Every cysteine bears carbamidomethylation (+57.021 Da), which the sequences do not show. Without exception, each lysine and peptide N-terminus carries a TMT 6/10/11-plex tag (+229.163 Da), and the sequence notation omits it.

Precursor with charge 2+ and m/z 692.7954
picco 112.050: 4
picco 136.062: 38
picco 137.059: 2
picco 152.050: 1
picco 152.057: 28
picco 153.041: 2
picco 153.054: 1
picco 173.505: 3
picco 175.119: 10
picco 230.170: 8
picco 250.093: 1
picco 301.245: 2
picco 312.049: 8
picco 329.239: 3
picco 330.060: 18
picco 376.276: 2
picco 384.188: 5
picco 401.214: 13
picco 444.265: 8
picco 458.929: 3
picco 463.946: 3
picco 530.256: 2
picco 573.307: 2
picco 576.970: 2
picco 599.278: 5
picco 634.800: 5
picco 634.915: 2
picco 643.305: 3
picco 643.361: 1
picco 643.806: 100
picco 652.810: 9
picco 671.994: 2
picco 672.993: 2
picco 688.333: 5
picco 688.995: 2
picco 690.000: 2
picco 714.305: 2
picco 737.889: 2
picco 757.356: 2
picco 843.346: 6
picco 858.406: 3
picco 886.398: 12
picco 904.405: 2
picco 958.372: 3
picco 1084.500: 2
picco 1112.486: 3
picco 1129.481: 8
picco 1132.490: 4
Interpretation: VDEDS[Phospho]EPER
Conf.: firm
Modifications: phosphorylation on S5; Chemical formula: C50[13C]4H87N13[15N]O26P; Error: +0.3 ppm; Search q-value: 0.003; Protein: Ubiquitin carboxyl-terminal hydrolase 39 (USP39, Q53GS9); Organism: Homo sapiens; Cleavage: one end was not made by the enzyme
Annotation: y1 = 175.119, y3 = 401.214, y4 = 530.256, b1 = 329.239, b2 = 444.265, b3 = 573.307, b4 = 688.333, y3-NH3 = 384.188, y5-H3PO4 = 599.278, y6-H3PO4 = 714.305, y7-H3PO4 = 843.346, y8-H3PO4 = 958.372, b5-H3PO4 = 757.356, b6-H3PO4 = 886.398, b8-H3PO4 = 1112.486, a1 = 301.245, prec-H3PO4(2+) = 643.806, cleaved tag = 230.170

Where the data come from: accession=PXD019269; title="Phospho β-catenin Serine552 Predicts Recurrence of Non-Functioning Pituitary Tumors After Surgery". Sample from Homo sapiens. Experimental condition: material: pituitary tumour tissue; clinical group: non-functioning pituitary tumour; extract: TiO2 phosphopeptide enrichment; tmt channels: non-invasive/non-recurrent (126), invasive (127, 129), recurrent (130); fraction: bRPLC fraction 7. Proteolysis was carried out with trypsin. Instrument used: LTQ Orbitrap. Fragmentation used: HCD.